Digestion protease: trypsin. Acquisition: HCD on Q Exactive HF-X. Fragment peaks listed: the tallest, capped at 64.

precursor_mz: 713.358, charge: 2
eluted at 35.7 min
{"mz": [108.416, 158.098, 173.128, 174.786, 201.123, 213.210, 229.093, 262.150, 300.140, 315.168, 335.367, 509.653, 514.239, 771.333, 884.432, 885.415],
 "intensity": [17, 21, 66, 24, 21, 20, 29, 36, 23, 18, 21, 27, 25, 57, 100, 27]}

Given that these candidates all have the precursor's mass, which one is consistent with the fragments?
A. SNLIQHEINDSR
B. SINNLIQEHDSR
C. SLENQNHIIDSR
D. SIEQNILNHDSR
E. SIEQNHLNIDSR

Candidate B. The number of matched b and y ions is 2 for A, 6 for B, 2 for C, 3 for D and 2 for E.

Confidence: near certain, 99%
Fragment annotation:
173.128  a2
201.123  b2
229.093  int NN
262.150  y2
315.168  b3
514.239  y4
771.333  y6
884.432  y7